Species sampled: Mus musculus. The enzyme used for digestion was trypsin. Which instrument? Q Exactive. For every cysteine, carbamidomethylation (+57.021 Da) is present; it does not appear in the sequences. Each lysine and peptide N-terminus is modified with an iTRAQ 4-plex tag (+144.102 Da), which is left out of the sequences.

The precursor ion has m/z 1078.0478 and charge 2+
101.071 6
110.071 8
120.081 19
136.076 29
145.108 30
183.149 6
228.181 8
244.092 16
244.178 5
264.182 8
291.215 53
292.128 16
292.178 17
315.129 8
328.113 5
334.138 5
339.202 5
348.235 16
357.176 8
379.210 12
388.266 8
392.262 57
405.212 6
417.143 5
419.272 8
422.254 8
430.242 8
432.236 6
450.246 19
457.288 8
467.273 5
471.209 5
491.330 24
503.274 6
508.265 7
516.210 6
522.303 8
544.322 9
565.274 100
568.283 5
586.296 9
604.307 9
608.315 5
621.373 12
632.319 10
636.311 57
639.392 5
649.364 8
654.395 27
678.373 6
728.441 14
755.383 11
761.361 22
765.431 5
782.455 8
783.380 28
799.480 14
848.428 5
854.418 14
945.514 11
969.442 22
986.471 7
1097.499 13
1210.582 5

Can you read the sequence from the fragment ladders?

The precursor m/z of 1078.0478 at charge 2+ translates to a neutral mass of 2154.081 Da.

y ladder from the C-terminus, baseline water + proton = 19.018:
y1 291.215: +272.197 = K(+144.10)
y2 392.262: +101.047 = T
y3 491.330: +99.068 = V
y4 654.395: +163.065 = Y
y5 782.455: +128.060 = Q
y6 945.514: +163.059 = Y
Mass difference, last y ion to MH+: 1209.57 = a gap, left open

Beginning at a proton (1.007), read the b ions from the N-terminus:
b1 292.178: +291.171 = F with the terminal +144.10
b2 379.210: +87.032 = S
b3 450.246: +71.036 = A
b4 565.274: +115.028 = D
b5 636.311: +71.037 = A
b6 783.380: +147.069 = F
b7 854.418: +71.038 = A
b8 969.442: +115.024 = D
b9 1097.499: +128.057 = Q
b10 1210.582: +113.083 = L/I

FSADAFADQLYQYVTK, calculated mass 2154.088 Da, is the peptide that was matched. These steps cannot tell L from I.

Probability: 99%
Fragment annotation: {"imm Q": 101.071, "imm F": 120.081, "imm Y": 136.076, "intact tag": 145.108, "int(DQ)": 244.092, "a1": 264.182, "y1": 291.215, "int(YQ)": 292.128, "b1": 292.178, "int(ADQ)": 315.129, "int(DAF)": 334.138, "int(DQL)": 357.176, "b2": 379.210, "y2": 392.262, "int(QLY)": 405.212, "a3": 422.254, "b3-H2O": 432.236, "b3": 450.246, "y3": 491.330, "b4": 565.274, "a5": 608.315, "b5": 636.311, "y4": 654.395, "a6": 755.383, "y5-NH3": 765.431, "y5": 782.455, "b6": 783.380, "b7": 854.418, "y6": 945.514, "b8": 969.442, "b9": 1097.499, "b10": 1210.582}